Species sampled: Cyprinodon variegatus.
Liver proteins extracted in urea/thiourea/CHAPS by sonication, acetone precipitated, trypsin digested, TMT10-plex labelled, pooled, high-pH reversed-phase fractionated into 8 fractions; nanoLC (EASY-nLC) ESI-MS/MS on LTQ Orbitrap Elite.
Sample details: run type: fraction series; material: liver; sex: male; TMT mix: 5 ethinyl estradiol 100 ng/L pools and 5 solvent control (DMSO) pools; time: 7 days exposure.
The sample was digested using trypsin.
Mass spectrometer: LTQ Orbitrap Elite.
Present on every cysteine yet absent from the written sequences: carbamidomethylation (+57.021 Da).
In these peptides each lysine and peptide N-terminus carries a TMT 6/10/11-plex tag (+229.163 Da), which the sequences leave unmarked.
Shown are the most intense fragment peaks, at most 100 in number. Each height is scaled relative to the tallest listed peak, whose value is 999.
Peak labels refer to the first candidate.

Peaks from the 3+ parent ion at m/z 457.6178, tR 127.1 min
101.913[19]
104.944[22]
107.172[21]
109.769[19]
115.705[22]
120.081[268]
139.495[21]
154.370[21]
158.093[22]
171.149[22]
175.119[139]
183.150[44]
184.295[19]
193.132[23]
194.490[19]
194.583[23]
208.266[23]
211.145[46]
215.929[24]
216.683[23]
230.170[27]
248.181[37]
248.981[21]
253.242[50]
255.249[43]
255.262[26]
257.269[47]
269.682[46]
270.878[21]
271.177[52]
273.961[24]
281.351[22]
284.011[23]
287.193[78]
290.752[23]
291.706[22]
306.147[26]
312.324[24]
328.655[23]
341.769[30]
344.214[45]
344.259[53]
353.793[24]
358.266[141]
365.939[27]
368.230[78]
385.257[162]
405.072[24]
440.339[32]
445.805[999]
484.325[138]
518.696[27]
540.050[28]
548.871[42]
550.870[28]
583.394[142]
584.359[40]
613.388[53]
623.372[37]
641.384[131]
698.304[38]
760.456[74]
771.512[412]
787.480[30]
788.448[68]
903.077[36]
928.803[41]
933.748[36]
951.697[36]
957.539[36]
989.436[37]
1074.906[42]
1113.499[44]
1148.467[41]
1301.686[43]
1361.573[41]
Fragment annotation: 120.08 imm(F), 158.09 y1-NH3, 175.12 y1, 193.13 y3^2+, 230.17 cleaved tag, 271.18 y2-NH3, 287.19 b1, 306.15 TGF internal, 358.27 a2, 368.23 y3-NH3, 385.26 y3, 484.33 y4, 583.39 y5, 584.36 b4, 613.39 a5, 623.37 b5-H2O, 641.38 b5, 760.46 a6, 787.48 y7, 788.45 b6
Suggested sequence: GVPTGFVVPIR - firm, 99%
Modifications: only the fixed ones | Chemical formula: C62[13C]4H108N15[15N]O15 | Bond coverage: 7 of 10 | Order taken from the database: V2-T4, P9-I10